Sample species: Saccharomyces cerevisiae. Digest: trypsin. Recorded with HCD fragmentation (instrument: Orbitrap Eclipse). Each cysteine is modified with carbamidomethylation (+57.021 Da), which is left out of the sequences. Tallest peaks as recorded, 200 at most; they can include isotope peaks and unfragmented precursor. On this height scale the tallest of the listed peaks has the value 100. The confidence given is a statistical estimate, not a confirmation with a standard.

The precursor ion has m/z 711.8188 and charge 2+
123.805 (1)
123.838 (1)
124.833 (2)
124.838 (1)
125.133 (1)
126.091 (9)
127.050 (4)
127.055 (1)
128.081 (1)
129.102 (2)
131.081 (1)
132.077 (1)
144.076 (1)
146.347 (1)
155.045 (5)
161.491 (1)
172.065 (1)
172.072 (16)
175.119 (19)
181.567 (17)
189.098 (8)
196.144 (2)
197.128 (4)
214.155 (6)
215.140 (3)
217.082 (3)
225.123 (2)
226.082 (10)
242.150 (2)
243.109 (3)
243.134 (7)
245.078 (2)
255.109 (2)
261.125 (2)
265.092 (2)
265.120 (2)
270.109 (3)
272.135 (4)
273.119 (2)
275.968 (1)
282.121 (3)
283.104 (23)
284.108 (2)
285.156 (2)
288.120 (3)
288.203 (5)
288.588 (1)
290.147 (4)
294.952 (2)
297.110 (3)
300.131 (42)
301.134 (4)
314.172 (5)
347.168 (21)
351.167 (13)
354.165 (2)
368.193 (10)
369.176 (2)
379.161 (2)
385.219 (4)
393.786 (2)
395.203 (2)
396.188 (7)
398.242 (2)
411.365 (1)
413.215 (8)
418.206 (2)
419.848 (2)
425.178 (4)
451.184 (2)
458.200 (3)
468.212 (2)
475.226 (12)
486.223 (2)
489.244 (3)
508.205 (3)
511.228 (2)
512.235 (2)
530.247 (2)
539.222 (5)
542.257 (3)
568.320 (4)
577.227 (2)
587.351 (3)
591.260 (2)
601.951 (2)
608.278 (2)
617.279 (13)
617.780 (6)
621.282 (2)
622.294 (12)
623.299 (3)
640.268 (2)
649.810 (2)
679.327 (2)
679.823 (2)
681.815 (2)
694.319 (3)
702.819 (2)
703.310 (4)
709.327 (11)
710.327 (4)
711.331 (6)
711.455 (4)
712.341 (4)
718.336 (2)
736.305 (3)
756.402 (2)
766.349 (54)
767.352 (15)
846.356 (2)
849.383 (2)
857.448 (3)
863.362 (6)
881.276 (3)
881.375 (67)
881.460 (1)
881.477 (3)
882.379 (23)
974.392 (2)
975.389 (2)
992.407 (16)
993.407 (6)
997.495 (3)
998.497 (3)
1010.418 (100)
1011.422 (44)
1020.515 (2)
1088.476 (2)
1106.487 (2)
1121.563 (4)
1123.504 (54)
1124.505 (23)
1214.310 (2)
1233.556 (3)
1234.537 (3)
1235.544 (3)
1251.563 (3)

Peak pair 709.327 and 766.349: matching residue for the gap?
A gap of 57.022 fits glycine (G), residue mass 57.021.

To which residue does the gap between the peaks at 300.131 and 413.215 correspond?
The distance between the peaks is 113.084, which fits the residue mass of leucine or isoleucine (L/I), 113.084.

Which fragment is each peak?
175.119 = y1 | 290.147 = y2 | 347.168 = y3 | 475.226 = y4 | 622.294 = y5 | 709.327 = y6 | 766.349 = y7 | 881.375 = y8 | 1010.418 = y9 | 1123.504 = y10 | 1251.563 = y11 | 172.072 = b2 | 300.131 = b3 | 413.215 = b4 | 542.257 = b5 | 273.119 = y2-NH3 | 458.200 = y4-NH3 | 863.362 = y8-H2O | 992.407 = y9-H2O | 1233.556 = y11-H2O | 1234.537 = y11-NH3 | 617.279 = y11-H2O++ | 155.045 = b2-NH3 | 282.121 = b3-H2O | 283.104 = b3-NH3 | 395.203 = b4-H2O | 396.188 = b4-NH3 | 144.076 = a2 | 272.135 = a3 | 385.219 = a4 | 703.310 = p-NH3++ | 214.155 = int(QL-CO) | 215.140 = int(LE-CO) | 217.082 = int(ED-CO) | 225.123 = int(LE-H2O) | 242.150 = int(QL) | 243.109 = int(NQ) | 243.134 = int(LE) | 245.078 = int(ED) | 486.223 = int(QLED) | 284.108 = b3-NH3 isotope | 301.134 = b3 isotope | 617.780 = y11-H2O++ isotope | 623.299 = y5 isotope | 710.327 = y6 isotope | 767.352 = y7 isotope | 882.379 = y8 isotope | 993.407 = y9-H2O isotope | 1011.422 = y9 isotope | 1124.505 = y10 isotope | 1235.544 = y11-NH3 isotope

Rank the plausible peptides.
GNQLEDGSFQGDR
Confidence in the match: 99%

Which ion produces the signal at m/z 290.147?
The peak at m/z 290.147 belongs to y2, i.e. the last 2 residues (DR), charge 1+.